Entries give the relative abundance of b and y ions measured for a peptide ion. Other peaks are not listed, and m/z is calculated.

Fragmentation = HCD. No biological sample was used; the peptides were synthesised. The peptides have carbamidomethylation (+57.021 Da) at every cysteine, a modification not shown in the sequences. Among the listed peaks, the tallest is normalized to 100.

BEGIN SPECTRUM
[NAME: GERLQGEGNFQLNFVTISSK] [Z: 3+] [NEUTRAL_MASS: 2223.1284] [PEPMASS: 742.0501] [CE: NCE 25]
MZ 147.1128 INT 16 "y1"
MZ 187.0713 INT 11 "b2"
MZ 234.1448 INT 10 "y2"
MZ 321.1719 INT 52 "b6(2+)"
MZ 321.1768 INT 52 "y3"
MZ 434.2609 INT 14 "y4"
MZ 471.2254 INT 22 "b9(2+)"
MZ 535.3086 INT 52 "y5"
MZ 544.7596 INT 52 "b10(2+)"
MZ 568.8192 INT 11 "y10(2+)"
MZ 584.3151 INT 41 "b5"
MZ 608.7889 INT 27 "b11(2+)"
MZ 634.3770 INT 55 "y6"
MZ 641.3365 INT 11 "b6"
MZ 642.3533 INT 23 "y11(2+)"
MZ 665.3309 INT 36 "b12(2+)"
MZ 722.3524 INT 21 "b13(2+)"
MZ 770.3792 INT 30 "b7"
MZ 781.4454 INT 40 "y7"
MZ 795.8866 INT 15 "b14(2+)"
MZ 827.4006 INT 19 "b8"
MZ 845.4208 INT 32 "b15(2+)"
MZ 895.4883 INT 100 "y8"
MZ 941.4435 INT 61 "b9"
MZ 1008.5724 INT 80 "y9"
MZ 1088.5120 INT 27 "b10"
MZ 1136.6310 INT 23 "y10"
MZ 1216.5706 INT 22 "b11"
END SPECTRUM

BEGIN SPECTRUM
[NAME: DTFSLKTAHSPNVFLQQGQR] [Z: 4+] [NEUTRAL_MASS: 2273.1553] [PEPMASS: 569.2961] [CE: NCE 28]
MZ 175.1190 INT 9 "y1"
MZ 217.0819 INT 7 "b2"
MZ 244.6324 INT 2 "y4(2+)"
MZ 303.1775 INT 4 "y2"
MZ 308.6617 INT 6 "y5(2+)"
MZ 360.1990 INT 50 "y3"
MZ 364.1503 INT 2 "b3"
MZ 365.2037 INT 5 "y6(2+)"
MZ 433.8824 INT 2 "b12(3+)"
MZ 438.7379 INT 2 "y7(2+)"
MZ 451.1823 INT 5 "b4"
MZ 466.9052 INT 1 "b13(3+)"
MZ 488.2576 INT 78 "y4"
MZ 501.2562 INT 2 "b9(2+)"
MZ 515.9280 INT 1 "b14(3+)"
MZ 544.7722 INT 2 "b10(2+)"
MZ 593.2986 INT 1 "b11(2+)"
MZ 616.3162 INT 54 "y5"
MZ 638.9951 INT 2 "b17(3+)"
MZ 650.3200 INT 46 "b12(2+)"
MZ 686.7008 INT 2 "y18(3+)"
MZ 692.3614 INT 3 "b6"
MZ 699.8542 INT 100 "b13(2+)"
MZ 729.4002 INT 24 "y6"
MZ 773.3884 INT 51 "b14(2+)"
MZ 829.9305 INT 16 "b15(2+)"
MZ 864.4462 INT 2 "b8"
MZ 876.4686 INT 3 "y7"
MZ 893.9598 INT 6 "b16(2+)"
MZ 1001.5051 INT 2 "b9"
MZ 1088.5371 INT 3 "b10"
END SPECTRUM

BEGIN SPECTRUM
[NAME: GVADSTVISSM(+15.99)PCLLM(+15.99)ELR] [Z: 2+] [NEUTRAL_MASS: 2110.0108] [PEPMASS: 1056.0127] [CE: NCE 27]
MZ 157.0972 INT 7 "b2"
MZ 175.1190 INT 8 "y1"
MZ 228.1343 INT 4 "b3"
MZ 288.2030 INT 6 "y2"
MZ 343.1612 INT 13 "b4"
MZ 417.2456 INT 5 "y3"
MZ 430.1932 INT 7 "b5"
MZ 531.2409 INT 15 "b6"
MZ 564.2810 INT 11 "y4"
MZ 630.3093 INT 17 "b7"
MZ 677.3651 INT 13 "y5"
MZ 743.3934 INT 12 "b8"
MZ 790.4492 INT 5 "y6"
MZ 830.4254 INT 6 "b9"
MZ 1047.5326 INT 100 "y8"
MZ 1194.5680 INT 16 "y9"
MZ 1281.6000 INT 19 "y10"
MZ 1368.6320 INT 65 "y11"
MZ 1481.7161 INT 46 "y12"
MZ 1580.7844 INT 8 "y13"
END SPECTRUM

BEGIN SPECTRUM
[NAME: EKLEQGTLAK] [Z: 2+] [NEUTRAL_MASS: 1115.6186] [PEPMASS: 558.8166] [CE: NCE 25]
MZ 147.1128 INT 27 "y1"
MZ 218.1499 INT 21 "y2"
MZ 258.1448 INT 18 "b2"
MZ 331.2340 INT 8 "y3"
MZ 371.2289 INT 33 "b3"
MZ 393.7032 INT 1 "b7(2+)"
MZ 430.2478 INT 3 "y8(2+)"
MZ 432.2816 INT 4 "y4"
MZ 450.2453 INT 1 "b8(2+)"
MZ 489.3031 INT 34 "y5"
MZ 494.2953 INT 44 "y9(2+)"
MZ 500.2715 INT 12 "b4"
MZ 617.3617 INT 37 "y6"
MZ 628.3301 INT 5 "b5"
MZ 685.3515 INT 1 "b6"
MZ 746.4043 INT 51 "y7"
MZ 786.3992 INT 2 "b7"
MZ 859.4883 INT 100 "y8"
MZ 899.4833 INT 6 "b8"
MZ 970.5204 INT 10 "b9"
END SPECTRUM

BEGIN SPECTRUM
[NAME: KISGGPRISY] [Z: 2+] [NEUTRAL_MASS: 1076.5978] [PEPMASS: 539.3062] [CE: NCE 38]
MZ 182.0812 INT 4 "y1"
MZ 242.1863 INT 6 "b2"
MZ 448.7693 INT 3 "b9(2+)"
MZ 836.4261 INT 100 "y8"
MZ 949.5101 INT 36 "y9"
END SPECTRUM

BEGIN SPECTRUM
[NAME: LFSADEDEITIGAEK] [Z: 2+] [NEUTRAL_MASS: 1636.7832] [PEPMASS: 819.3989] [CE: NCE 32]
MZ 147.1128 INT 59 "y1"
MZ 261.1598 INT 73 "b2"
MZ 276.1554 INT 25 "y2"
MZ 348.1918 INT 31 "b3"
MZ 404.2140 INT 100 "y4"
MZ 517.2980 INT 42 "y5"
MZ 618.3457 INT 92 "y6"
MZ 731.4298 INT 31 "y7"
MZ 975.4993 INT 42 "y9"
MZ 1104.5419 INT 37 "y10"
MZ 1219.5688 INT 54 "y11"
MZ 1290.6060 INT 24 "y12"
MZ 1291.6052 INT 23 "b12"
MZ 1377.6379 INT 56 "y13"
END SPECTRUM

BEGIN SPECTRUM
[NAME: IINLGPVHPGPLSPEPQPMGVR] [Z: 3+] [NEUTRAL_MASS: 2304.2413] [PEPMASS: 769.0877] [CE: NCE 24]
MZ 175.1190 INT 1 "y1"
MZ 227.1754 INT 24 "b2"
MZ 280.1547 INT 1 "y5(2+)"
MZ 331.2088 INT 1 "y3"
MZ 341.2183 INT 29 "b3"
MZ 392.7104 INT 12 "y7(2+)"
MZ 454.3024 INT 7 "b4"
MZ 505.7580 INT 11 "y9(2+)"
MZ 511.3239 INT 3 "b5"
MZ 549.2740 INT 3 "y10(2+)"
MZ 559.3021 INT 7 "y5"
MZ 604.8611 INT 1 "b12(2+)"
MZ 648.3771 INT 1 "b13(2+)"
MZ 654.3425 INT 1 "y12(2+)"
MZ 687.3607 INT 1 "y6"
MZ 731.3796 INT 9 "y14(2+)"
MZ 761.4248 INT 2 "b15(2+)"
MZ 784.4134 INT 19 "y7"
MZ 799.9090 INT 4 "y15(2+)"
MZ 844.5040 INT 2 "b8"
MZ 873.9805 INT 1 "b17(2+)"
MZ 897.9696 INT 25 "y17(2+)"
MZ 913.4560 INT 1 "y8"
MZ 926.4803 INT 76 "y18(2+)"
MZ 983.0224 INT 25 "y19(2+)"
MZ 1010.5088 INT 9 "y9"
MZ 1040.0438 INT 100 "y20(2+)"
MZ 1096.5858 INT 7 "y21(2+)"
MZ 1208.7150 INT 1 "b12"
MZ 1295.7471 INT 4 "b13"
MZ 1307.6776 INT 1 "y12"
MZ 1364.6991 INT 1 "y13"
MZ 1461.7518 INT 7 "y14"
MZ 1521.8424 INT 2 "b15"
END SPECTRUM

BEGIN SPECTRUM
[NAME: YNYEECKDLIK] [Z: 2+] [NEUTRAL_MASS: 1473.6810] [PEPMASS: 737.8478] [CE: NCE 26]
MZ 147.1128 INT 50 "y1"
MZ 260.1969 INT 22 "y2"
MZ 278.1135 INT 87 "b2"
MZ 373.2809 INT 24 "y3"
MZ 441.1768 INT 19 "b3"
MZ 453.2417 INT 3 "y7(2+)"
MZ 488.3079 INT 14 "y4"
MZ 517.7630 INT 3 "y8(2+)"
MZ 551.7109 INT 7 "b8(2+)"
MZ 570.2195 INT 9 "b4"
MZ 599.2946 INT 100 "y9(2+)"
MZ 608.2530 INT 8 "b9(2+)"
MZ 616.4028 INT 10 "y5"
MZ 656.3161 INT 75 "y10(2+)"
MZ 664.7950 INT 3 "b10(2+)"
MZ 699.2620 INT 6 "b5"
MZ 776.4335 INT 29 "y6"
MZ 859.2927 INT 4 "b6"
MZ 905.4761 INT 45 "y7"
MZ 987.3876 INT 5 "b7"
MZ 1034.5187 INT 59 "y8"
MZ 1102.4146 INT 28 "b8"
MZ 1197.5820 INT 74 "y9"
MZ 1215.4987 INT 39 "b9"
MZ 1311.6249 INT 7 "y10"
MZ 1328.5828 INT 39 "b10"
END SPECTRUM

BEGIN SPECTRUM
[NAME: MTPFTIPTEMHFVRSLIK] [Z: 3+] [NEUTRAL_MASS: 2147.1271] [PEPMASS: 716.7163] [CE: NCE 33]
MZ 147.1128 INT 10 "y1"
MZ 187.1441 INT 7 "y3(2+)"
MZ 233.0954 INT 11 "b2"
MZ 260.1969 INT 5 "y2"
MZ 500.3085 INT 2 "y8(2+)"
MZ 565.8288 INT 2 "y9(2+)"
MZ 616.4141 INT 4 "y5"
MZ 630.3501 INT 1 "y10(2+)"
MZ 680.8739 INT 5 "y11(2+)"
MZ 715.4825 INT 5 "y6"
MZ 729.4003 INT 100 "y12(2+)"
MZ 785.9423 INT 14 "y13(2+)"
MZ 836.4662 INT 33 "y14(2+)"
MZ 862.5509 INT 10 "y7"
MZ 910.0004 INT 16 "y15(2+)"
MZ 958.5268 INT 13 "y16(2+)"
MZ 999.6098 INT 9 "y8"
MZ 1130.6503 INT 4 "y9"
MZ 1259.6929 INT 1 "y10"
MZ 1360.7406 INT 2 "y11"
MZ 1457.7933 INT 20 "y12"
END SPECTRUM

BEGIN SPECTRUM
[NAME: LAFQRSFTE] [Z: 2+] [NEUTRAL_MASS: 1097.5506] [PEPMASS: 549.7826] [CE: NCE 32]
MZ 148.0604 INT 37 "y1"
MZ 185.1284 INT 53 "b2"
MZ 249.1081 INT 45 "y2"
MZ 308.6819 INT 1 "b5(2+)"
MZ 332.1969 INT 3 "b3"
MZ 352.1979 INT 1 "b6(2+)"
MZ 396.1765 INT 1 "y3"
MZ 425.7321 INT 1 "b7(2+)"
MZ 457.7220 INT 11 "y7(2+)"
MZ 460.2554 INT 1 "b4"
MZ 476.2560 INT 1 "b8(2+)"
MZ 483.2086 INT 1 "y4"
MZ 493.2405 INT 1 "y8(2+)"
MZ 616.3566 INT 7 "b5"
MZ 639.3097 INT 21 "y5"
MZ 703.3886 INT 9 "b6"
MZ 767.3682 INT 46 "y6"
MZ 850.4570 INT 21 "b7"
MZ 914.4366 INT 100 "y7"
MZ 951.5047 INT 8 "b8"
MZ 985.4738 INT 48 "y8"
END SPECTRUM

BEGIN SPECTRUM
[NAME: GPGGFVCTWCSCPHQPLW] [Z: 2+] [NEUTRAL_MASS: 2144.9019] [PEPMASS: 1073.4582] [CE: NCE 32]
MZ 155.0815 INT 24 "b2"
MZ 205.0972 INT 39 "y1"
MZ 212.1030 INT 34 "b3"
MZ 269.1244 INT 44 "b4"
MZ 318.1812 INT 48 "y2"
MZ 415.2340 INT 90 "y3"
MZ 416.1928 INT 100 "b5"
MZ 515.2612 INT 82 "b6"
MZ 543.2925 INT 21 "y4"
MZ 675.2919 INT 26 "b7"
MZ 680.3515 INT 18 "y5"
MZ 776.3396 INT 10 "b8"
MZ 777.4042 INT 80 "y6"
MZ 802.3156 INT 33 "b14(2+)"
MZ 816.3312 INT 4 "y12(2+)"
MZ 866.3448 INT 42 "b15(2+)"
MZ 914.8713 INT 3 "b16(2+)"
MZ 937.4349 INT 17 "y7"
MZ 962.4189 INT 15 "b9"
MZ 971.4133 INT 10 "b17(2+)"
MZ 1024.4669 INT 31 "y8"
MZ 1122.4496 INT 6 "b10"
MZ 1184.4976 INT 47 "y9"
MZ 1209.4816 INT 5 "b11"
MZ 1369.5122 INT 13 "b12"
MZ 1370.5769 INT 49 "y10"
MZ 1466.5649 INT 7 "b13"
MZ 1471.6245 INT 39 "y11"
MZ 1603.6239 INT 32 "b14"
MZ 1631.6552 INT 82 "y12"
MZ 1730.7236 INT 30 "y13"
MZ 1731.6825 INT 58 "b15"
MZ 1877.7920 INT 5 "y14"
MZ 1991.8350 INT 8 "y16"
END SPECTRUM